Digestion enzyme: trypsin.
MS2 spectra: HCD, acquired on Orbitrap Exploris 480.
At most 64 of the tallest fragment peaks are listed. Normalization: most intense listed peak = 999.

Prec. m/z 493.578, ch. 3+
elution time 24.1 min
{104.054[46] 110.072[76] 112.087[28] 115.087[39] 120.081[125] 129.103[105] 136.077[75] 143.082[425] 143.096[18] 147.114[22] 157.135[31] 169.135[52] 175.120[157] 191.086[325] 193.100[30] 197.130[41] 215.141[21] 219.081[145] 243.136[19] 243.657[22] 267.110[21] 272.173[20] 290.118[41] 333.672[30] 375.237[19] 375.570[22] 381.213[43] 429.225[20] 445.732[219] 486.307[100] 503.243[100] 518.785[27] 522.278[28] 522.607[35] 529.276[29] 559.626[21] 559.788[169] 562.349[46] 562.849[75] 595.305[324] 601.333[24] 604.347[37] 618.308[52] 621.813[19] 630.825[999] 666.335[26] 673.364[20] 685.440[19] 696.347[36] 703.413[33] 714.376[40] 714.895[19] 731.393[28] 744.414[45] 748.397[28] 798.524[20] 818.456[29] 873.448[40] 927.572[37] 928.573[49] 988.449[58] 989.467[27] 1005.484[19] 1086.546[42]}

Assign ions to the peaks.
- 175.120: y1 +R
- 381.213: y6++
- 445.732: y7++ +E
- 1005.484: y8 +D
- 503.243: y8++
- 559.788: y9++ +I
- 595.305: y10++ +A
- 630.825: y11++ +A
- 696.347: y12++ +M
- 219.081: b2 +SM
- 290.118: b3 +A
- 429.225: y3-NH3
- 988.449: y8-NH3
- 191.086: a2
- 115.087: internal-AA-CO
- 143.082: internal-AA
- 104.054: Imm-M
- 112.087: Imm-R-NH3

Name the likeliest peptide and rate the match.
SMAAIDEAMLRDR, secure, 99%
Probably mixed in: KIGTFGVAAPVEIARPITK (4+, m/z 492.80): y1 147.114, b6 604.347, y6 685.440, b7 703.413, y7 798.524, y8 927.572